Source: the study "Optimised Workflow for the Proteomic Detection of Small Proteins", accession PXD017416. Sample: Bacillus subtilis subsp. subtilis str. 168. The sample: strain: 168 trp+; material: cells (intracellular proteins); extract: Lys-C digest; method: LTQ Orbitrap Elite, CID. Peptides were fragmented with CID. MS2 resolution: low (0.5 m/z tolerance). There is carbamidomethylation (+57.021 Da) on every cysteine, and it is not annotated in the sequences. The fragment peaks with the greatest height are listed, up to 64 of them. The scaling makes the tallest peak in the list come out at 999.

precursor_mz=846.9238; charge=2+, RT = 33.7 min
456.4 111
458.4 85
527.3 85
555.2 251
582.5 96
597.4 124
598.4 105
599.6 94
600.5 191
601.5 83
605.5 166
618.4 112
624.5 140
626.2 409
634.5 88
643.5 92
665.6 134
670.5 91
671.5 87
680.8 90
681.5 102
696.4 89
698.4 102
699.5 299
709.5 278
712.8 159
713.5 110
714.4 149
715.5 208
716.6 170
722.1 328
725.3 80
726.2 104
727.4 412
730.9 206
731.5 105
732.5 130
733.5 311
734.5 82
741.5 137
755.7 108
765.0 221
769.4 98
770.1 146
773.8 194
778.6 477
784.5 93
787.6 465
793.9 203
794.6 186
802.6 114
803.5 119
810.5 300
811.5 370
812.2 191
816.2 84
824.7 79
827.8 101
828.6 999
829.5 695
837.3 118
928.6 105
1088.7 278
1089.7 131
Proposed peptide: LRLLGACGSCPSSTIT
Est. probability: 80%
Runners-up: nothing close
Neutral mass: 1691.833 Da
Fragment matches:
456.4 111 ?
458.4 85 ?
527.3 85 ?
555.2 251 ?
582.5 96 ?
597.4 124 ?
598.4 105 ?
599.6 94 ?
600.5 191 ?
601.5 83 ?
605.5 166 y(6)
618.4 112 ?
624.5 140 b(6)
626.2 409 ?
634.5 88 ?
643.5 92 ?
665.6 134 ?
670.5 91 ?
671.5 87 ?
680.8 90 ?
681.5 102 ?
696.4 89 ?
698.4 102 ?
699.5 299 ?
709.5 278 ?
712.8 159 ?
713.5 110 ?
714.4 149 ?
715.5 208 ?
716.6 170 ?
722.1 328 ?
725.3 80 ?
726.2 104 ?
727.4 412 ?
730.9 206 ?
731.5 105 ?
732.5 130 ?
733.5 311 ?
734.5 82 ?
741.5 137 ?
755.7 108 ?
765.0 221 ?
769.4 98 ?
770.1 146 ?
773.8 194 ?
778.6 477 ?
784.5 93 b(7)
787.6 465 b(15)^2+
793.9 203 ?
794.6 186 ?
802.6 114 ?
803.5 119 ?
810.5 300 ?
811.5 370 ?
812.2 191 ?
816.2 84 ?
824.7 79 b(8)-17
827.8 101 ?
828.6 999 ?
829.5 695 ?
837.3 118 ?
928.6 105 b(9)
1088.7 278 b(10)
1089.7 131 b(10) isotope